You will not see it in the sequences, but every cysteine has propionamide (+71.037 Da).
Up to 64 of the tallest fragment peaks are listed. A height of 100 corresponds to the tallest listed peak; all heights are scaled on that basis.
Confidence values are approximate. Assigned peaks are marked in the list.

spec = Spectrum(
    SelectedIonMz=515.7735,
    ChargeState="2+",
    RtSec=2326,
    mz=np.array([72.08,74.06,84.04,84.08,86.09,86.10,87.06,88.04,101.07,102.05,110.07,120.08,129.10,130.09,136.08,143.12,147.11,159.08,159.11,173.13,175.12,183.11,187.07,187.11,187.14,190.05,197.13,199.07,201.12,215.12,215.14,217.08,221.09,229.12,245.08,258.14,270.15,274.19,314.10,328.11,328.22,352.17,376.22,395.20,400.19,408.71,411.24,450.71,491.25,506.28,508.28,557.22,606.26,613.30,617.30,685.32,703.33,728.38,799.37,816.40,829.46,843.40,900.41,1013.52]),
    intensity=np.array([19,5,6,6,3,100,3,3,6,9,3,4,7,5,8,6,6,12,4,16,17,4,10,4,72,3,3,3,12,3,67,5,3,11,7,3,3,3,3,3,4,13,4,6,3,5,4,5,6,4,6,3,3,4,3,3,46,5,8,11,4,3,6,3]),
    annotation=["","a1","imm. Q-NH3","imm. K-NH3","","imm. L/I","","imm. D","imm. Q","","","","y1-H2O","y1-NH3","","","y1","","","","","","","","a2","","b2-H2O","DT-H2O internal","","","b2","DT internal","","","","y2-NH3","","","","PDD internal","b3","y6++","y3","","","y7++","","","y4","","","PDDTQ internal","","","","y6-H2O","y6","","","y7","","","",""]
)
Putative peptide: TLLPDDTQK
Conf.: high
Modifications: none | Calculated monoisotopic mass: 1029.5342 Da | Mass error: -1.7 ppm

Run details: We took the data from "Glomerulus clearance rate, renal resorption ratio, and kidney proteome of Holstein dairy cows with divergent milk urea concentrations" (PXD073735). Sample organism: Bos taurus. Sample details: strain: German Holstein; material: kidney cortex and medulla; medium: total mixed ration, 15% crude protein. Proteins were digested with trypsin. Instrument: Q Exactive HF.